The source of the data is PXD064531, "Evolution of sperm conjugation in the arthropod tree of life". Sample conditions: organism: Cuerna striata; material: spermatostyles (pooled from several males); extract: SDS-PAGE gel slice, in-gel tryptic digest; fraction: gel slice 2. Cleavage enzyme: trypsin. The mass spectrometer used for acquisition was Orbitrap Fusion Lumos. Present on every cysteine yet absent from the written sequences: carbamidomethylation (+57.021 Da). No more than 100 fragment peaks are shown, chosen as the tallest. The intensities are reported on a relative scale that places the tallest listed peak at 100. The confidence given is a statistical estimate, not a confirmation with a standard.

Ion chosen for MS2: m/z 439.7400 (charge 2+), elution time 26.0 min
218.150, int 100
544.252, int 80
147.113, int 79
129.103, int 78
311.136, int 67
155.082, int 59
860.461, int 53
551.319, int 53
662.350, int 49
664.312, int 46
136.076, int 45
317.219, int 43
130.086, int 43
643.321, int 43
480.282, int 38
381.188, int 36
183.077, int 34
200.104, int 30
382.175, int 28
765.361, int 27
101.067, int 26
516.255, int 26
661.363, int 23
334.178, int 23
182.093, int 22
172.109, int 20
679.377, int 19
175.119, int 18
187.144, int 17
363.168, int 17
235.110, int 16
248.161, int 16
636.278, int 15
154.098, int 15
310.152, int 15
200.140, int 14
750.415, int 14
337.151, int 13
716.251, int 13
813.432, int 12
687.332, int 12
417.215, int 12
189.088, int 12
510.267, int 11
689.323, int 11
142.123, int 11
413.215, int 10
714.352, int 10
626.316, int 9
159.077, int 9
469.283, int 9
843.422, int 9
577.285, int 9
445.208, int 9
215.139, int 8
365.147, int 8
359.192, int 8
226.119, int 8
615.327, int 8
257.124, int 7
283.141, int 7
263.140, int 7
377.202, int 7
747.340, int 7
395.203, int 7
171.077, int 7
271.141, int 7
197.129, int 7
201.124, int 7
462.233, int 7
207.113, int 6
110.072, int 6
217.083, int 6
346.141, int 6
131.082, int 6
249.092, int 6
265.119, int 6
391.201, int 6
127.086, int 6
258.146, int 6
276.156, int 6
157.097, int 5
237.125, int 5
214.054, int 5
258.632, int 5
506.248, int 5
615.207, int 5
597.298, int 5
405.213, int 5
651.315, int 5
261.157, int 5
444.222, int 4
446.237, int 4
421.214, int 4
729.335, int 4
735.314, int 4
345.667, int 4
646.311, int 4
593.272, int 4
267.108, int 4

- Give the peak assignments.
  [(147.113, "y1 +K"), (218.150, "y2 +A"), (317.219, "y3 +V"), (480.282, "y4 +Y"), (551.319, "y5 +A"), (679.377, "y6 +Q"), (750.415, "y7 +A"), (200.104, "b2 +QA"), (129.103, "y1-H2O"), (130.086, "y1-NH3"), (200.140, "y2-H2O"), (201.124, "y2-NH3"), (662.350, "y6-NH3"), (182.093, "b2-H2O"), (183.077, "b2-NH3"), (310.152, "b3-H2O"), (311.136, "b3-NH3"), (381.188, "b4-H2O"), (382.175, "b4-NH3"), (544.252, "b5-H2O"), (643.321, "b6-H2O"), (714.352, "b7-H2O"), (172.109, "a2"), (207.113, "internal AY-CO"), (235.110, "internal AY"), (263.140, "internal YV"), (271.141, "internal AQA"), (334.178, "internal AYV"), (363.168, "internal QAY"), (405.213, "internal AYVA"), (462.233, "internal QAYV"), (136.076, "imm(Y)")]

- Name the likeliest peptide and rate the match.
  {"QAQAYVAK": "99%"}

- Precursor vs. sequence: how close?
  The theoretical m/z is 439.7402, which gives an error of -0.4 ppm.

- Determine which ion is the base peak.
  Ion y2 is the peak at m/z 218.150: the last 2 residues (AK), charge 1+.